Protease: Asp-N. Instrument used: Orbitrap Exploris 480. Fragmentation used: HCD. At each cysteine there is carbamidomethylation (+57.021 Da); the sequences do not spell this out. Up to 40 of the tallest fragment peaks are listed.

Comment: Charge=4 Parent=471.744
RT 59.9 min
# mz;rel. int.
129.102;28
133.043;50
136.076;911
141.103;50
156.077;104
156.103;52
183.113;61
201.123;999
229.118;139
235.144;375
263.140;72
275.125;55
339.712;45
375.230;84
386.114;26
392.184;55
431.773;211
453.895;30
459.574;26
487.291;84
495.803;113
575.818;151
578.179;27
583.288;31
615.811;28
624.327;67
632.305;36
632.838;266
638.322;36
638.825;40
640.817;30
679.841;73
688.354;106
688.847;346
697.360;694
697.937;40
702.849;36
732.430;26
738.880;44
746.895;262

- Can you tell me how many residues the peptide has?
  It contains 15 residues.

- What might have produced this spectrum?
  {"DLYVENCQLAHRRPL": "confident"}

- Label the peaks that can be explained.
  immonium C(cam) at 133.043; immonium Y at 136.076; a2 at 201.123; b2 at 229.118; internal YV-CO at 235.144; internal YV at 263.140; y5++ at 339.712; y6++ at 375.230; b3 at 392.184; y7++ at 431.773; y8-NH3++ at 487.291; y8++ at 495.803; y9++ at 575.818; y10-NH3++ at 624.327; y10++ at 632.838; y11-H2O++ at 688.354; y11-NH3++ at 688.847; y11++ at 697.360; y6-NH3 at 732.430; y12++ at 746.895

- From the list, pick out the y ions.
  y5, y6, y7, y8, y9, y10, y11 and y12.

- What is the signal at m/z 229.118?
  mz=229.118; ion=b2; description=the first 2 residues (DL), charge 1+

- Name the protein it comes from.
  Blastoderm-specific protein 25D-like (LOC113497205, A0A7E5VVY2), residues 838 to 852.